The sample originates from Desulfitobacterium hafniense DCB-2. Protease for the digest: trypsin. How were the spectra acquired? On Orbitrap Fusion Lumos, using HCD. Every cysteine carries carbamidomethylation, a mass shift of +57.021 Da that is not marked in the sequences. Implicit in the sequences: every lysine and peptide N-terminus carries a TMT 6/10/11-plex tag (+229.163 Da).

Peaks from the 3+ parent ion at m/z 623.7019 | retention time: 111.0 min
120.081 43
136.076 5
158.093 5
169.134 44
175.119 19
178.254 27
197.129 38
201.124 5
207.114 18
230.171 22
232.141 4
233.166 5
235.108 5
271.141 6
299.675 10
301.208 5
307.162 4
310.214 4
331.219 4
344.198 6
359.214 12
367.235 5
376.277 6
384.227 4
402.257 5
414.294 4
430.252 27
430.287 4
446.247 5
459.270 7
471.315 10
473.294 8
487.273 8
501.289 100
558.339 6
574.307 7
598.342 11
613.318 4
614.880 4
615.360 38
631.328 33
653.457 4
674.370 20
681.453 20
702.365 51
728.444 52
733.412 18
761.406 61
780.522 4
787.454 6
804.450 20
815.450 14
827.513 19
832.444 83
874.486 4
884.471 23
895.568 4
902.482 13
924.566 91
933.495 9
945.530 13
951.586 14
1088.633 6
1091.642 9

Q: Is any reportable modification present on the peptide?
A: Negative.

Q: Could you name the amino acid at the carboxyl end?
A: Arginine (R)

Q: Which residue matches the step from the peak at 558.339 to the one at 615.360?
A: Taking the difference yields 57.021, in agreement with glycine (G), residue mass 57.021.

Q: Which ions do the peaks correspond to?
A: 175.12 y(1)+ +R, 232.14 y(2)+ +G, 459.27 y(4)+ +NL, 558.34 y(5)+ +V, 615.36 y(6)+ +G, 728.44 y(7)+ +L, 827.51 y(8)+ +V, 924.57 y(9)+ +P, 359.21 b(1)+ +E, 430.25 b(2)+ +A, 501.29 b(3)+ +A, 598.34 b(4)+ +P, 761.41 b(5)+ +Y, 832.44 b(6)+ +A, 945.53 b(7)+ +I, 158.09 y(1)-NH3+, 331.22 a(1)+, 402.26 a(2)+, 473.29 a(3)+, 733.41 a(5)+, 804.45 a(6)+, 169.13 internal PV-CO, 197.13 internal PV, 207.11 internal YA-CO, 235.11 internal YA, 271.14 internal GVN, 310.21 internal IPV, 367.24 internal PVLG, 384.23 internal LGVN, 136.08 Y immonium, 230.17 cleaved tag

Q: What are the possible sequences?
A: EAAPYAIPVLGVNLGR
Probability: 99%

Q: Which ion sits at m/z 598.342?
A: Peak m/z 598.342 -> b(4)+: the first 4 residues (EAAP), charge 1+.

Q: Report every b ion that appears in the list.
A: b1, b2, b3, b4, b5, b6 and b7.